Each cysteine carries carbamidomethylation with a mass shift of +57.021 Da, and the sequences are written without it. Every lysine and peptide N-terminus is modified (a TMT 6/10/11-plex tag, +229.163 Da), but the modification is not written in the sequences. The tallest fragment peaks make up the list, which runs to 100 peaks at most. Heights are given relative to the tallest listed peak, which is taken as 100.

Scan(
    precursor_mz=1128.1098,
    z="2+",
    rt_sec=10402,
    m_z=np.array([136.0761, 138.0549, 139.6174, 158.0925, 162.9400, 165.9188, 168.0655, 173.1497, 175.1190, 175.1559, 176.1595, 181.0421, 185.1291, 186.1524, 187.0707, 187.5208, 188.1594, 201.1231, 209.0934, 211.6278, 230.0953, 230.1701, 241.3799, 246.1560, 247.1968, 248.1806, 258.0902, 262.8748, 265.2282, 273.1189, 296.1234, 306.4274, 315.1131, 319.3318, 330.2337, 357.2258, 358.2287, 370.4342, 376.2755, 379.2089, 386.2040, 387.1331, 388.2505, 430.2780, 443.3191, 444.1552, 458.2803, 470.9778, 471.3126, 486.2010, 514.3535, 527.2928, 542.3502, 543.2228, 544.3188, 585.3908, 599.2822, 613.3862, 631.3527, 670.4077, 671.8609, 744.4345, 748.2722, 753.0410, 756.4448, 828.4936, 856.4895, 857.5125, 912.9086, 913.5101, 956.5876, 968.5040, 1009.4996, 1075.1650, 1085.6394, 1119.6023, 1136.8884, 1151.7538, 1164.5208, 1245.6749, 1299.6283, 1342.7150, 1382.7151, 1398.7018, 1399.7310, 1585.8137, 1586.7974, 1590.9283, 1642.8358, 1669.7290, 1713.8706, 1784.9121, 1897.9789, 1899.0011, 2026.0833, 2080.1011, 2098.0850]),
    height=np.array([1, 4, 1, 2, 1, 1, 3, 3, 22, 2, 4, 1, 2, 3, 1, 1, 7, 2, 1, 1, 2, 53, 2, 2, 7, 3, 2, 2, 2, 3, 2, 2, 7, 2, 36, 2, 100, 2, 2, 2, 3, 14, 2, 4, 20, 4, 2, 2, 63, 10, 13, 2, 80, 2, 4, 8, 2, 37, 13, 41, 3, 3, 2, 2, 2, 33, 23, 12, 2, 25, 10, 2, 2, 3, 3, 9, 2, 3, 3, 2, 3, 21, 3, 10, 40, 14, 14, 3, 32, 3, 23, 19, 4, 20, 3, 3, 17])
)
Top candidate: QLAAGWGPCEVLLSNALAR
Confidence: confident, 99%
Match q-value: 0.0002 | Precursor neutral mass: 2254.205 Da | Order taken from the database: P8-C9, A16-L17
Annotated peaks: y(1)-NH3+ (158.0925), y(1)+ (175.1190), int(LA) (185.1291), int(LS) (201.1231), int(PC-CO) (230.0953), intact tag (230.1701), y(2)+ (246.1560), int(PC) (258.0902), int(SNA) (273.1189), int(GPC) (315.1131), a(1)+ (330.2337), b(1)+ (358.2287), int(LSNA) (386.2040), int(PCE) (387.1331), y(4)+ (430.2780), a(2)+ (443.3191), int(GPCE) (444.1552), b(2)+ (471.3126), int(PCEV) (486.2010), a(3)+ (514.3535), y(5)-NH3+ (527.2928), b(3)+ (542.3502), y(5)+ (544.3188), a(4)+ (585.3908), int(PCEVL) (599.2822), b(4)+ (613.3862), y(6)+ (631.3527), b(5)+ (670.4077), y(12)++ (671.8609), y(7)+ (744.4345), a(6)+ (828.4936), b(6)+ (856.4895), y(8)+ (857.5125), b(7)+ (913.5101), y(9)+ (956.5876), y(10)+ (1085.6394), precursor-NH3++ (1119.6023), b(10)+ (1299.6283), y(12)+ (1342.7150), y(13)-NH3+ (1382.7151), b(11)+ (1398.7018), y(13)+ (1399.7310), y(14)+ (1585.8137), y(15)+ (1642.8358), y(16)+ (1713.8706), y(17)+ (1784.9121), y(18)+ (1897.9789)

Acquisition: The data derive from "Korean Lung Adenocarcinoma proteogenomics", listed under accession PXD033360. Taxonomy: Homo sapiens. Experimental condition: material: lung tissue; clinical group: never-smoker lung adenocarcinoma without EGFR or ALK alteration; extract: tryptic peptides, high-pH reversed-phase fraction, global proteome; fraction: 17. Protein cleavage by trypsin. How were the spectra acquired? On Q Exactive, using HCD.